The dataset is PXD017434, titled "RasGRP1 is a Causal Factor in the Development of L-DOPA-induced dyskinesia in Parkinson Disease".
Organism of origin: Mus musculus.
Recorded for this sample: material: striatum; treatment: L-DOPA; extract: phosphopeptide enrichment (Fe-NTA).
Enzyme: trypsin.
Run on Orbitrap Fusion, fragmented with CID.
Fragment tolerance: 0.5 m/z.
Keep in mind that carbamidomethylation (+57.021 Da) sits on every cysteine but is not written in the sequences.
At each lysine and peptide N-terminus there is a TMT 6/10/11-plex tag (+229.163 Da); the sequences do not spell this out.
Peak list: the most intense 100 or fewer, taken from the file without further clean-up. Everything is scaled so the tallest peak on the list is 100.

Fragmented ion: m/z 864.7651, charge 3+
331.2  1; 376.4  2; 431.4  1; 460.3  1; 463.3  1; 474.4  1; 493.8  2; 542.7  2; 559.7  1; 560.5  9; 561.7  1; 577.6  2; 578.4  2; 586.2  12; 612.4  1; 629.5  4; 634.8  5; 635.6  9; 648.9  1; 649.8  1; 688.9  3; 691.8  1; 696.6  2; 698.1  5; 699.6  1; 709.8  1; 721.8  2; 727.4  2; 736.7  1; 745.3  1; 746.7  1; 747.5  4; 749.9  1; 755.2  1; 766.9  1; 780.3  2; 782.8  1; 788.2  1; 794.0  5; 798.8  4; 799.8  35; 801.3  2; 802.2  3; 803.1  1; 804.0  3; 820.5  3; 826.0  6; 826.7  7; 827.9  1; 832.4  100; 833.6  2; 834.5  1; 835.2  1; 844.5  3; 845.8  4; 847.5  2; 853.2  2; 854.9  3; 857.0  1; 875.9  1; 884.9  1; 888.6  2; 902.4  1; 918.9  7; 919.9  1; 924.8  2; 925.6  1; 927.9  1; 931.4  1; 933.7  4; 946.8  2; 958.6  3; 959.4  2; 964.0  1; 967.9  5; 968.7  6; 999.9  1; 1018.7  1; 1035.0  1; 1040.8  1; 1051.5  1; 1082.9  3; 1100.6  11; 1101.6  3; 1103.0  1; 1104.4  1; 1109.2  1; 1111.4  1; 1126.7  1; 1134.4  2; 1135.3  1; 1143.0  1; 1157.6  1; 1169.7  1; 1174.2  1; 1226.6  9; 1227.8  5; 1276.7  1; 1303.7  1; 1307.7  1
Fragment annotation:
376.4,y1+ +K
560.5,y3+ +PS
634.8,y7++
1100.6,b8+
933.7,b13++
629.5,y4-H3PO4+
698.1,y9-H3PO4++
804.0,y11-H3PO4++
1226.6,b10-H3PO4+
967.9,b14-H3PO4++
586.2,y7-H3PO4++ or y6++
832.4,precursor-H3PO4+++
1101.6,b8+ isotope
1227.8,b10-H3PO4+ isotope
Rank 1: TEEVLSPDGS(ph)PSKS(ph)PSK (95%)
Mods: phosphorylation on S10 and phosphorylation on S14
Chemical formula: C97[13C]12H183N22[15N]3O42P2
Monoisotopic mass: 2591.2741 Da
Precursor mass error: -0.3 ppm
Backbone bonds with an ion: 5 of 16
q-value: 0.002
Protein match: Gamma-adducin (Add3, Q9QYB5)
Protein positions: 668-684
Order not shown by the fragments: T1-D8, G9-S10, P11-K13, P15-S16